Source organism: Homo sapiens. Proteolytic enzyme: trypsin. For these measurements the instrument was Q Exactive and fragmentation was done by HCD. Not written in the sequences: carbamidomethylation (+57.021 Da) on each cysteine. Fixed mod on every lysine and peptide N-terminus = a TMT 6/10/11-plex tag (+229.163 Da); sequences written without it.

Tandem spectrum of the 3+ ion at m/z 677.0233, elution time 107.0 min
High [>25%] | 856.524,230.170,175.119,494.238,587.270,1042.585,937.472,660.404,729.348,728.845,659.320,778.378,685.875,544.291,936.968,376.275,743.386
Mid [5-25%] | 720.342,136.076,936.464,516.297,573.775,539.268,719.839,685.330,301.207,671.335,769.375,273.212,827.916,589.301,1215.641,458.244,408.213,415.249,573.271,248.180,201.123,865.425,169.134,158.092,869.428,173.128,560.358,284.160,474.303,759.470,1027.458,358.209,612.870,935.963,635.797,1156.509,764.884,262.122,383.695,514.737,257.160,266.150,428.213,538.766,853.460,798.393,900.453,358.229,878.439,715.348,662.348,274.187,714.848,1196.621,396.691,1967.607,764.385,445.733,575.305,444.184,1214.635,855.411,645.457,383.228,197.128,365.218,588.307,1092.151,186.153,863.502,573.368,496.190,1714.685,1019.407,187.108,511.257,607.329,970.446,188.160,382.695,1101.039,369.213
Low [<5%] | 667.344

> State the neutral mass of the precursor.
That works out to 2028.048 Da: (m/z − 1.00728) × 3.

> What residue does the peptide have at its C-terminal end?
Residue: arginine (R).

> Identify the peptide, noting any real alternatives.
{"AGGEDRGDGEPVSVVTVR": "confident, 99%"}

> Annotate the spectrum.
{"y1": 175.119, "y2": 274.187, "y4": 474.303, "y5": 573.368, "y6": 660.404, "y7": 759.470, "y8": 856.524, "y10": 1042.585, "y12": 1214.635, "y13++": 685.875, "y14++": 743.386, "b1": 301.207, "b2": 358.229, "b3": 415.249, "b4": 544.291, "b5": 659.320, "b6++": 408.213, "b8++": 494.238, "b10++": 587.270, "b11++": 635.797, "b12++": 685.330, "b13++": 728.845, "b14++": 778.378, "b15++": 827.916, "b16++": 878.439, "y1-NH3": 158.092, "y2-NH3": 257.160, "y3-NH3": 358.209, "y12-H2O": 1196.621, "b6-NH3": 798.393, "b7-NH3": 855.411, "b7-NH3++": 428.213, "b8-NH3": 970.446, "b9-NH3": 1027.458, "b10-NH3": 1156.509, "b13-H2O++": 719.839, "b14-H2O++": 769.375, "b16-H2O++": 869.428, "a1": 273.212, "a4": 516.297, "int PV-CO": 169.134, "int VT-CO": 173.128, "int VS": 187.108, "int PV": 197.128, "int VT": 201.123, "int PVS-H2O": 266.150, "int PVS": 284.160, "int PVSV": 383.228, "int DRGD": 444.184, "tag ion": 230.170, "b13-H2O++ M+1": 720.342, "b13++ M+1": 729.348}

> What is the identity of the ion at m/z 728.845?
m/z 728.845 is identified as b13++, representing the first 13 residues (AGGEDRGDGEPVS), charge 2+.

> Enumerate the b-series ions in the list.
b1, b2, b3, b4, b5, b6, b8, b10, b11, b12, b13, b14, b15 and b16.

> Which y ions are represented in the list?
y1, y2, y4, y5, y6, y7, y8, y10, y12, y13 and y14.

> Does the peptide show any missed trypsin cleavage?
Yes, 1; the enzyme did not cut after R6.